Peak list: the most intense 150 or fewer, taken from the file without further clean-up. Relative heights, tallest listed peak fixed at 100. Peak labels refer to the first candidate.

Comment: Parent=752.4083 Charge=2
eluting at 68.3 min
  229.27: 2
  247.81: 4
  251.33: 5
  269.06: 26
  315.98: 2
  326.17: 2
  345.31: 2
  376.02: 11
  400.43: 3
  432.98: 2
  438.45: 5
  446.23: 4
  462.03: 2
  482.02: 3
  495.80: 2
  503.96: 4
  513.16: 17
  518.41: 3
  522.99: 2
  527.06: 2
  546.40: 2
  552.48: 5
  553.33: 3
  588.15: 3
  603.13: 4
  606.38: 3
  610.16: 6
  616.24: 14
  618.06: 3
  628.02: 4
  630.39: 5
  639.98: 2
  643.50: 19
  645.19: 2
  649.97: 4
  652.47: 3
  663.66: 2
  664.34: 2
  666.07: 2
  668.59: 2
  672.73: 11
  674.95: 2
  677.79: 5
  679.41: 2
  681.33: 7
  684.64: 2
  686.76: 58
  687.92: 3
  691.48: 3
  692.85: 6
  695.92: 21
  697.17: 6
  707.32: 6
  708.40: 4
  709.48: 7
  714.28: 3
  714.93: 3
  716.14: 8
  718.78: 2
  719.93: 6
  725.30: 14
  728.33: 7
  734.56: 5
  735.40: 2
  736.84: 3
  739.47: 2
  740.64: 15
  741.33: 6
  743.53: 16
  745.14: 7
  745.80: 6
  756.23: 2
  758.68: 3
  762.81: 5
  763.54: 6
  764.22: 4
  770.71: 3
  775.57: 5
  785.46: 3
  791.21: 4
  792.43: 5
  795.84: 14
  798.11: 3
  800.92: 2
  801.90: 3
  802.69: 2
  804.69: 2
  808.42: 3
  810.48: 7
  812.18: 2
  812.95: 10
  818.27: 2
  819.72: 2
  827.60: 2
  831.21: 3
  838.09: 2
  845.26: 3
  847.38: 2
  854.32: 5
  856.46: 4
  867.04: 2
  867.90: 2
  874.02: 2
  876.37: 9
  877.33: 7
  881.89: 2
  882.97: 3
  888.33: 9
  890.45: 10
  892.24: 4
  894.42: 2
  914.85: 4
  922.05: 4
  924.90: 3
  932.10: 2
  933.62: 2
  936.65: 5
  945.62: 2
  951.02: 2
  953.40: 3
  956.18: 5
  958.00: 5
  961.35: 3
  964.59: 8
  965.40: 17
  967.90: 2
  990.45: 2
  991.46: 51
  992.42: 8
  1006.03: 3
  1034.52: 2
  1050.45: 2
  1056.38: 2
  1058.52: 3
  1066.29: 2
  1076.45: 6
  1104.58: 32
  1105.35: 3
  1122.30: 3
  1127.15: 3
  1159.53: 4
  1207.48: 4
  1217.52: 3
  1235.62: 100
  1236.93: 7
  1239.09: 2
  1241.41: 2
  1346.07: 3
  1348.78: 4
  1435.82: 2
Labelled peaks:
y2 +HL 269.06
y4 +LM 513.16
y6 +LD 741.33
y7 +F 888.33
y9 +GI 1058.52
y10 +T 1159.53
b2 +[TMT6plex]-DT 446.23
b4 +GI 616.24
b6 +FL 876.37
b7 +D 991.46
b8 +L 1104.58
b9 +M 1235.62
b10++ +H 686.76
y5-H2O 610.16
b9-H2O 1217.52
precursor-H2O++ 743.53
b7 isotope 992.42
Suggested sequence: [TMT6plex]-DTGIFLDLMHL - confident
Modified residues: a TMT 6/10/11-plex tag on the N-terminus
Matched intensity: 40%
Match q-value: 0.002
Measured neutral mass: 1502.802 Da

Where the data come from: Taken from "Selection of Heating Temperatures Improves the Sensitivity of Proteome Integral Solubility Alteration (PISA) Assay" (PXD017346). Organism(s): Homo sapiens. Recorded for this sample: material: cell line lysate. The proteins had been digested by trypsin. Mass spectrometer Orbitrap Fusion, fragmentation CID. Fragments were measured at unit resolution, so match them within 0.5 m/z.